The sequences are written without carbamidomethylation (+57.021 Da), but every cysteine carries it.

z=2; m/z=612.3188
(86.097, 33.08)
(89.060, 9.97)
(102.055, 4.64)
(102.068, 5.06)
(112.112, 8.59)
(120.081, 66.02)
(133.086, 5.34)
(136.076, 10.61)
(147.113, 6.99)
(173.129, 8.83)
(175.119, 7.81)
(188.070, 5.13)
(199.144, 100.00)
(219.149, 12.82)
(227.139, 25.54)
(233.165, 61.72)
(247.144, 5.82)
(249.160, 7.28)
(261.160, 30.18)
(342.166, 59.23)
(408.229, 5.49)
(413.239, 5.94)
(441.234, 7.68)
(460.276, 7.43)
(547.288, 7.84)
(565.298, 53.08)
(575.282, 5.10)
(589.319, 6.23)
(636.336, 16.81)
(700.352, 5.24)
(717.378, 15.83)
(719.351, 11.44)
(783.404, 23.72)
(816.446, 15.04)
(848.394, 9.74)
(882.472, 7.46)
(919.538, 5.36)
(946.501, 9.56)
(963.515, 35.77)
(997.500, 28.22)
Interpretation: (+26.02)-SLDVFAPGTYK (very likely, 85%)
Modified residues: an acetaldehyde adduct on the N-terminus | Calculated mass: 1222.6234 Da | Share of listed intensity explained: 62% | Protein: Protein MrgA (mrgA, P73321) | Protein positions: 73-83 | Taxon: Synechocystis sp. | Order not fixed by the main ion series: S1-L2, P7-Y10
Assignments:
199.144	a2
120.081	F immonium
342.166	b3
565.298	y5
86.097	L/I immonium
997.500	y9
227.139	b2
783.404	y7
636.336	y6
219.149	internal-VF-CO
136.076	Y immonium
547.288	y5-H2O
441.234	b4
882.472	y8
147.113	y1
413.239	a4
247.144	internal-VF

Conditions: Taxonomy: Synechocystis sp. PCC 6803 substr. GT-I. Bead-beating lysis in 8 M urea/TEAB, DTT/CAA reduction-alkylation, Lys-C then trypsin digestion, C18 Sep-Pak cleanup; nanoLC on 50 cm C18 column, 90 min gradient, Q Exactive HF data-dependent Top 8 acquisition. Sample details: strain: PCC 6803 substrain GT-I; material: cells; medium: BG-11; setting: turbidostat photobioreactor, artificial day-night light regime, 7% CO2. For digestion, trypsin was used. Spectra from Q Exactive HF, fragmentation method HCD.